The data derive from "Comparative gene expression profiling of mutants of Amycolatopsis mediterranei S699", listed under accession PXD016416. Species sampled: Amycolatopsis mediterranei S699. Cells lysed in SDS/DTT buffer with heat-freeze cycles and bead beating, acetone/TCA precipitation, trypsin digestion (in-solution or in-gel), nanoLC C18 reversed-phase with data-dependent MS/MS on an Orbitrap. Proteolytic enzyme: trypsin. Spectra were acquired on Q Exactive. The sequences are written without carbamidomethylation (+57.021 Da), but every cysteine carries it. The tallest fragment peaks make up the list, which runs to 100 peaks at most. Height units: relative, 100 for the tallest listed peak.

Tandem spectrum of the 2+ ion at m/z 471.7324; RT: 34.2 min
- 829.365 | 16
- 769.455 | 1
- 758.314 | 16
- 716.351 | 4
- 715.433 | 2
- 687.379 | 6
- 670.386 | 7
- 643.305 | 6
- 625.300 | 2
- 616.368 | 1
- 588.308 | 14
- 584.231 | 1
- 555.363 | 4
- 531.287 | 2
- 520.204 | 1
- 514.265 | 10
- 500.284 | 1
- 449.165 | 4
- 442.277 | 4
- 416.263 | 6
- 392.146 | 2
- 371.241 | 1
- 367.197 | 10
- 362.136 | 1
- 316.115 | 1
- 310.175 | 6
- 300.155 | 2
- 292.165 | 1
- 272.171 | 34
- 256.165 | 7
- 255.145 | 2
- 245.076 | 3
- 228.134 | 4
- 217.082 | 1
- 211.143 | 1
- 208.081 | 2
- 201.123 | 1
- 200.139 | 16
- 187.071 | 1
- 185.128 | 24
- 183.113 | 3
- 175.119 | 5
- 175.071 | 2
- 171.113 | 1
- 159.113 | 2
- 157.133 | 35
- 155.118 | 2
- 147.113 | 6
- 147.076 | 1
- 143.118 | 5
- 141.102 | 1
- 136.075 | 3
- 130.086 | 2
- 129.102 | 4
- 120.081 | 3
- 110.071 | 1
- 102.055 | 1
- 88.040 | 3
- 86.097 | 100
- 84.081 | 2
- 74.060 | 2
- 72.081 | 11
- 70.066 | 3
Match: LADEFGYK
Reliability: 0.99
Competing matches: -
Modified residues: none; Bonds covered: 7 of 7; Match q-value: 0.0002; Protein match: Metallo-dependent hydrolase (RAM_43290, A0A9R0P6J5); Location: 238-245; Organism: Amycolatopsis mediterranei
Identified fragments: imm(K-NH3) at 84.081, imm(L/I) at 86.097, imm(D) at 88.040, imm(E) at 102.055, imm(F) at 120.081, y(1)-H2O at 129.102, y(1)-NH3 at 130.086, imm(Y) at 136.075, y(1) at 147.113, a(2) at 157.133, b(2) at 185.128, internal AD at 187.071, internal DE-CO at 217.082, internal DE at 245.076, y(2)-H2O at 292.165, b(3) at 300.155, y(2) at 310.175, internal ADE at 316.115, y(3) at 367.197, internal DEF at 392.146, internal DEFG at 449.165, y(4) at 514.265, y(5)-H2O at 625.300, y(5) at 643.305, y(7) at 829.365